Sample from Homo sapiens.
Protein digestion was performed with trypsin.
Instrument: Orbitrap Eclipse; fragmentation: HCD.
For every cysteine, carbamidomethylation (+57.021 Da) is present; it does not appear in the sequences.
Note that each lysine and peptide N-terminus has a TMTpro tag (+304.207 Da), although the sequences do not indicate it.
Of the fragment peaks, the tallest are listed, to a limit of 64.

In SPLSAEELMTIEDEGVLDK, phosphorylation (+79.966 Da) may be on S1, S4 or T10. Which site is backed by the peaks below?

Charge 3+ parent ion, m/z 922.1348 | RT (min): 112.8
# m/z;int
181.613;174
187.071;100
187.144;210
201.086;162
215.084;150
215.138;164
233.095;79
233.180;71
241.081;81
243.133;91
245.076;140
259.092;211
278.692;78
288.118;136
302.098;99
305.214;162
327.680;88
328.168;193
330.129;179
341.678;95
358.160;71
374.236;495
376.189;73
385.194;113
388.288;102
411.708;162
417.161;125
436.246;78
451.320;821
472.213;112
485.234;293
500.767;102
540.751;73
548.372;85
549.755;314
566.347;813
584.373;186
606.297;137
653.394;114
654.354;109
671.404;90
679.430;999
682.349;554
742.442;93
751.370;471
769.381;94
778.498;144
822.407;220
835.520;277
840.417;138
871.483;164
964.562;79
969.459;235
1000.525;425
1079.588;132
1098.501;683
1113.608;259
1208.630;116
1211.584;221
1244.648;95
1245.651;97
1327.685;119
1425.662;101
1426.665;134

The evidence from b(1) at 472.213 and b(3) at 682.349 fits S1 and not S4. Agreement with b(3) at 682.349, b(6) at 969.459 and b(7) at 1098.501 is found for S1 but not for T10. The site is S1, and the peptide is written S(ph)PLSAEELMTIEDEGVLDK.

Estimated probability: 0.99
Peak identities: 451.32: y(1) | 566.35: y(2) | 679.43: y(3) | 778.50: y(4) | 835.52: y(5) | 964.56: y(6) | 1079.59: y(7) | 1208.63: y(8) | 472.21: b(1) | 682.35: b(3) | 769.38: b(4) | 840.42: b(5) | 969.46: b(6) | 1098.50: b(7) | 1211.58: b(8) | 584.37: b(3)-98 | 671.40: b(4)-98 | 751.37: b(4)-18 | 742.44: b(5)-98 | 822.41: b(5)-18 | 871.48: b(6)-98 | 1000.53: b(7)-98 | 1113.61: b(8)-98 | 1244.65: b(9)-98 | 1425.66: b(10)-18 | 654.35: a(3) | 187.07: int EG | 187.14: int TI-28 | 201.09: int AE | 215.08: int MT-18 | 215.14: int TI | 233.10: int MT | 241.08: int EE-18 | 243.13: int EL | 245.08: int ED | 259.09: int EE | 288.12: int SAE | 302.10: int DEG | 330.13: int AEE | 358.16: int IED | 417.16: int SAEE | 305.21: whole tag | 1245.65: b(9)-98 M+1 | 1426.67: b(10)-18 M+1